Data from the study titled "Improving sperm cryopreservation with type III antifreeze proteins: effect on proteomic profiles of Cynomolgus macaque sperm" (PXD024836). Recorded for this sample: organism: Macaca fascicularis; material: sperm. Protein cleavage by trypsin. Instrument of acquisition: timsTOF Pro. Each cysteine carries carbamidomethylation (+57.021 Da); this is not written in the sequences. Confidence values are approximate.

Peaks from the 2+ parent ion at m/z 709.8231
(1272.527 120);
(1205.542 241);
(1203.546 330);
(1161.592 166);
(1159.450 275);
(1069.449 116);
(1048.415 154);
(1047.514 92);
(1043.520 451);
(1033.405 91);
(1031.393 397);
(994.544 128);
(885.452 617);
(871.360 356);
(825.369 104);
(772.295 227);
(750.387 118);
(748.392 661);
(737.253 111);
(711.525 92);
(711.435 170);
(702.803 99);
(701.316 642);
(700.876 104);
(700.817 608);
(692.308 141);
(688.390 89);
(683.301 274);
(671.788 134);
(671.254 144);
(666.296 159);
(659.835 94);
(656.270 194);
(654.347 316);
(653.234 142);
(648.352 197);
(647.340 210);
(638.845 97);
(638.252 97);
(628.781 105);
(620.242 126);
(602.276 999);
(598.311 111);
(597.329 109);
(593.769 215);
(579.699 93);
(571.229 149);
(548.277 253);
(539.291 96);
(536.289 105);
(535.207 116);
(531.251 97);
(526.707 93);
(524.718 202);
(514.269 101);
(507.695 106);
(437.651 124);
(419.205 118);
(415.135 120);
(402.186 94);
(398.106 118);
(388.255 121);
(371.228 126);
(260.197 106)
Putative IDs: {"SQCGTHTVCQLK": 0.99}
Mods: only the fixed ones
Theoretical neutral mass: 1417.6442 Da
Matched intensity: 60%
Peak annotations:
mz,ion
260.197,y2+
371.228,y3-NH3+
388.255,y3+
415.135,b4-H2O+
507.695,b9-NH3++
531.251,y4-NH3+
548.277,y4+
571.229,b10-H2O++
593.769,y10-NH3++
602.276,y10++
647.340,y5+
653.234,b6-H2O+
666.296,y11++
671.254,b6+
700.817,prec-H2O++
701.316,prec-NH3++
748.392,y6+
772.295,b7+
871.360,b8+
885.452,y7+
1031.393,b9+
1043.520,y9+
1159.450,b10+
1203.546,y10+
1272.527,b11+